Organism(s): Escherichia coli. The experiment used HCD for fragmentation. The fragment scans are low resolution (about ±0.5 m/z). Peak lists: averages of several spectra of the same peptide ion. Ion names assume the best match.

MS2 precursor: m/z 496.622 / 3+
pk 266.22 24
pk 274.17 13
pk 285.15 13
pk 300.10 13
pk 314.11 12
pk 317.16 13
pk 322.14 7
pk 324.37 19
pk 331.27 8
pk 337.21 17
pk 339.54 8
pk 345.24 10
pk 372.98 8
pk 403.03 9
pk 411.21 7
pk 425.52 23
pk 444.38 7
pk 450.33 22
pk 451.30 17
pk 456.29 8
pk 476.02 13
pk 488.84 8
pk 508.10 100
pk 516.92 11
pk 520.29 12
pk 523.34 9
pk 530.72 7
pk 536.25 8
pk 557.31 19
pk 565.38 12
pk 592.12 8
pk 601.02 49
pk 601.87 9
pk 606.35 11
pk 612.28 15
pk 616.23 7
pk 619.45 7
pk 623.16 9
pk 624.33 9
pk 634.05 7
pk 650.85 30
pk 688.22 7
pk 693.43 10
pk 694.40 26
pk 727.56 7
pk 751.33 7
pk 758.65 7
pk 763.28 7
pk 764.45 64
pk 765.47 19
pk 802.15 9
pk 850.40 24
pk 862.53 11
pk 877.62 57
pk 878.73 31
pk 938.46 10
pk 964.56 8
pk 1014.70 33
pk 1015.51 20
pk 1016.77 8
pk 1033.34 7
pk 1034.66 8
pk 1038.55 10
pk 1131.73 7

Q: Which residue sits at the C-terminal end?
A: Lysine (K)

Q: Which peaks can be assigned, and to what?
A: y3 (331.27), y4 (450.33), b5-H2O (456.29), y9++ (508.10), y10++ (557.31), y5 (565.38), y11++ (601.02), y12++ (650.85), y6 (693.43), y13++ (694.40), y7 (764.45), y7 iso1 (765.47), y8 (877.62), y8 iso1 (878.73), y9 (1014.70), y9 iso1 (1015.51), b10 (1038.55)

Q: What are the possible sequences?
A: TSVSVHLAQDL[Label:13C(6)]ALK
ID confidence: very high

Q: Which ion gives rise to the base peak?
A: The m/z 508.10 peak is y9++, meaning the last 9 residues (HLAQDLALK), charge 2+.